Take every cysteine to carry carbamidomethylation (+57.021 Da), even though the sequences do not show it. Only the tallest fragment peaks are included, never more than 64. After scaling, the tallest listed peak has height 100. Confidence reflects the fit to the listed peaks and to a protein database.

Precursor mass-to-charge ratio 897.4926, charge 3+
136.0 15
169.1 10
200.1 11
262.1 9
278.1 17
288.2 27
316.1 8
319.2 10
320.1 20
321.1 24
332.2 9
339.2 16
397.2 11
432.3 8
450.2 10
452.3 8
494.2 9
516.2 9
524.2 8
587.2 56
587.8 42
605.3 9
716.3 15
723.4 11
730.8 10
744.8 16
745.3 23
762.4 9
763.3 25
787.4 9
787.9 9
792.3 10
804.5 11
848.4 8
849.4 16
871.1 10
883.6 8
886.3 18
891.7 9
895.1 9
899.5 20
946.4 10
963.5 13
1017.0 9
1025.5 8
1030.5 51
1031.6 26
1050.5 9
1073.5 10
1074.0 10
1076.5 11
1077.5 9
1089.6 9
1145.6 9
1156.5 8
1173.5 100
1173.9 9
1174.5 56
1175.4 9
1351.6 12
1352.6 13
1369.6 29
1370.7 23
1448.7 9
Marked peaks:
mz,ion
319.2,y3+ +TAK
432.3,y4+ +L
1089.6,y10+
886.3,y16++
339.2,b3+ +KPI
332.2,b6++ +PNL
848.4,b8+ +AN
1351.6,b13+
745.3,b14++ +H
1017.0,b19++
1074.0,b20++ +L
200.1,y2-H2O+
321.1,b3-H2O+
716.3,b7-H2O+ or b20+++
792.3,y14++ or b15-H2O++
891.7,prec-H2O+++
1352.6,b13+ isotope
Likeliest peptide: KPIPNLANATSEDHILM[Oxidation]GNLLLTAK
Conf.: 90%
PTMs: oxidation on M17
Calculated mass: 2689.4473 Da
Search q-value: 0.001
Source protein: Histidine triad (HIT) protein (Tery_4764, Q10VK6)
Organism: Trichodesmium erythraeum

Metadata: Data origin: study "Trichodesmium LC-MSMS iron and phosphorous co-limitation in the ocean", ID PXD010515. Sampled organism(s): Trichodesmium erythraeum IMS101. The sample: strain: IMS101. Digestion: trypsin. Mass spectrometer: Orbitrap Fusion. Fragment masses are of low resolution, good to about 0.5 m/z.